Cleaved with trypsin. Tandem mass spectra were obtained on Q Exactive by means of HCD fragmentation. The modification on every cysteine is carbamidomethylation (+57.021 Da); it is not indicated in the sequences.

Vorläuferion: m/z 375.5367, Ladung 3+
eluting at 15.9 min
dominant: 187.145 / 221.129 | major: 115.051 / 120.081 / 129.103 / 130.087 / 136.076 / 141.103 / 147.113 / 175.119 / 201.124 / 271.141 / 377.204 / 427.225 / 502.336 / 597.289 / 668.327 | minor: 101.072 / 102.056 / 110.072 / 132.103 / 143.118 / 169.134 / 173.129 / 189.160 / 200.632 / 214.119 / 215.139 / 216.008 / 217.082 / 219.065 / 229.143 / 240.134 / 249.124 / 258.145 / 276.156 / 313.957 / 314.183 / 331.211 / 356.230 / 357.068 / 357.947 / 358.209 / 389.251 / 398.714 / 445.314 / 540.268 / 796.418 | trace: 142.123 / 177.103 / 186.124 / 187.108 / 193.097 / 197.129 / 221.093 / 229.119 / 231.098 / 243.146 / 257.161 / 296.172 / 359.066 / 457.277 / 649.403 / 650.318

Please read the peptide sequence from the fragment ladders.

At charge 3+, a precursor m/z of 375.5367 gives a neutral mass of 1123.588 Da.

y series, read from the C-terminus, starting from water plus a proton (19.018):
y1 147.113: +128.095 = K
y2 276.156: +129.043 = E
y3 377.204: +101.048 = T
y4 540.268: +163.064 = Y
y5 597.289: +57.021 = G
y6 668.327: +71.038 = A
From the last y ion up to MH+: 456.27 = an unresolved gap

b-ion ladder, read starting at the N-terminus, from a single proton (1.007):
b2 215.139: +214.132 = perhaps L/I + T (order unknown)
b? 457.277: +242.138 = perhaps E + L/I, or K + N (order unknown)

Putting the steps together: <gap 214.132><gap 242.138>AGYTEK. This is not a full sequence.

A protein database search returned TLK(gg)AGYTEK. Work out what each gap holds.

Gap 214.132 -> TL (214.132)
Gap 242.138 -> K(gg) (242.138)
Its calculated mass is 1123.587 Da, and the precursor gives 1123.588.

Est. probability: 99%
Labelled peaks: 102.056: immonium E, 129.103: y1-H2O, 130.087: y1-NH3, 136.076: immonium Y, 147.113: y1, 187.145: a2, 197.129: b2-H2O, 215.139: b2, 229.143: b3++, 258.145: y2-H2O, 276.156: y2, 377.204: y3, 457.277: b3, 540.268: y4, 597.289: y5, 650.318: y6-H2O, 668.327: y6